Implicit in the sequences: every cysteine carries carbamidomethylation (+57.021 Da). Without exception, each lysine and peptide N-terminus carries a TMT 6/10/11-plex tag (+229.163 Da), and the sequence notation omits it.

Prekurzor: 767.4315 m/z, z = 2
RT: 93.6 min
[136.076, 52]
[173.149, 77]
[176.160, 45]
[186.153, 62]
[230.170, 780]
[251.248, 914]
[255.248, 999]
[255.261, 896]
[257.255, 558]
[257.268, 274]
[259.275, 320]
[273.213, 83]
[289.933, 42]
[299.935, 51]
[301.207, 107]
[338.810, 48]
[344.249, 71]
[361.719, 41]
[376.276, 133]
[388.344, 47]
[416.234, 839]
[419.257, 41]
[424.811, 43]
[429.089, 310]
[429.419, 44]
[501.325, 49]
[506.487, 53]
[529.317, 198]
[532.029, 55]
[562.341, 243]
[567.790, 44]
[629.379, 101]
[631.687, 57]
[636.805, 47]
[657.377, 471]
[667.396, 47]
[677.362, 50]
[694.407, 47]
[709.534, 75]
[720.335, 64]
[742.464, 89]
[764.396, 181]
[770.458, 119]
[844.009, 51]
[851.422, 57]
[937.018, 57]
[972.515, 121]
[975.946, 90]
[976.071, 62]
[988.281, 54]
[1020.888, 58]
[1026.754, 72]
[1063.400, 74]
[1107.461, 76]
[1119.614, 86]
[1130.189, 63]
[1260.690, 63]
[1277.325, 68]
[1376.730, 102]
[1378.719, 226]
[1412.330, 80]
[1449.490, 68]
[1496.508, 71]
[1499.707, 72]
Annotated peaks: 376.276 = y1 | 562.341 = y3 | 677.362 = y4 | 764.396 = y5 | 301.207 = b1 | 416.234 = b2 | 529.317 = b3 | 657.377 = b4 | 770.458 = b5 | 972.515 = b7 | 273.213 = a1 | 501.325 = a3 | 629.379 = a4 | 742.464 = a5 | 230.170 = tag ion
Peptide: ADIQLSDGEK 99%
Mods: only the fixed ones; Formula: C60[13C]8H114N14[15N]2O23; Matched intensity: 34%; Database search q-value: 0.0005; From protein: Persulfide dioxygenase ETHE1, mitochondrial (ETHE1, A0A3Q2D3Q1); Order taken from the database: G8-E9

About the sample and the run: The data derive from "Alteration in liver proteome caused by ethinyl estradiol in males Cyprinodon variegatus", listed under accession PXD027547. In terms of species, the sample is from Cyprinodon variegatus. Conditions of this sample: run type: fraction series; material: liver; sex: male; TMT mix: 5 ethinyl estradiol 100 ng/L pools and 5 solvent control (DMSO) pools; time: 7 days exposure. Proteolytic enzyme: trypsin. Acquisition instrument: LTQ Orbitrap Elite.